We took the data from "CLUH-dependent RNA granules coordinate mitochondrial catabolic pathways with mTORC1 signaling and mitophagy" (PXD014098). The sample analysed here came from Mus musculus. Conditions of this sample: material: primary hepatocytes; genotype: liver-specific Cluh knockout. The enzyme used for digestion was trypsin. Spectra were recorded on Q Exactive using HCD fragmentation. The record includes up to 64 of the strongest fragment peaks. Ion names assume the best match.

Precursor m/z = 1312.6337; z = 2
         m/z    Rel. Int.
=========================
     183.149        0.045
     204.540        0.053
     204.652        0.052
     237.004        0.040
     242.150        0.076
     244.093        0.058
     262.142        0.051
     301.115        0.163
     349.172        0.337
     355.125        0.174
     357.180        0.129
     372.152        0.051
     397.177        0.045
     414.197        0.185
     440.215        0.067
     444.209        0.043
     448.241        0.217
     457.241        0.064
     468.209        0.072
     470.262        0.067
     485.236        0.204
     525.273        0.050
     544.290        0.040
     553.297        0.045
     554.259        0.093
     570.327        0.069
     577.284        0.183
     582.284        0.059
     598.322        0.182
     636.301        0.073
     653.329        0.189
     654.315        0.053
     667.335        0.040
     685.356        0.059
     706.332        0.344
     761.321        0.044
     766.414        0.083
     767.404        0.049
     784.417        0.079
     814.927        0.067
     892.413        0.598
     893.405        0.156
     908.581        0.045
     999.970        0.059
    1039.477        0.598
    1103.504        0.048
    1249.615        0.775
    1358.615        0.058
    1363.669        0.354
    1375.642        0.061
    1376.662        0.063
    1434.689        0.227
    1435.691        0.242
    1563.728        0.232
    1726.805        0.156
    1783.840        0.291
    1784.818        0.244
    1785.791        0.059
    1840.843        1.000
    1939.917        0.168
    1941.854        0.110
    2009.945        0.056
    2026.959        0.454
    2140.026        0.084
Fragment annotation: {"262.14": "y2+", "349.17": "y3+", "448.24": "y4+", "577.28": "y5+", "706.33": "y6+", "892.41": "y7+", "1039.48": "y8+", "1249.62": "y10+", "1363.67": "y11+", "1434.69": "y12+", "1563.73": "y13+", "1726.81": "y14+", "1783.84": "y15+", "1840.84": "y16+", "1939.92": "y17+", "2026.96": "y18+", "2140.03": "y19+", "242.15": "b2+", "414.20": "b4+", "485.24": "b5+", "598.32": "b6+", "685.36": "b7+", "784.42": "b8+", "1375.64": "b14+", "2009.95": "y18-NH3+", "397.18": "b4-NH3+", "468.21": "b5-NH3+", "667.34": "b7-H2O+", "766.41": "b8-H2O+", "767.40": "b8-NH3+", "1358.62": "b14-NH3+", "457.24": "a5+", "570.33": "a6+", "244.09": "internal GDA", "301.12": "internal QGD", "357.18": "internal GDAL", "372.15": "internal QGDA", "544.29": "internal PIFW", "1435.69": "y12+ 13C"}
Proposed sequence: LQGDALSVGGYEANPIFWEEVSDK [confident]
Mods: none
Elemental formula: C118H174N28O40
Calculated monoisotopic mass: 2623.2442 Da
Mass error: +3.3 ppm
Cleavages seen: 19 of 23
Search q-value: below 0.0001
Protein: Sarcosine dehydrogenase, mitochondrial (Sardh, Q99LB7)
Location: 322-345
Species: Mus musculus
Measured neutral mass: 2623.253 Da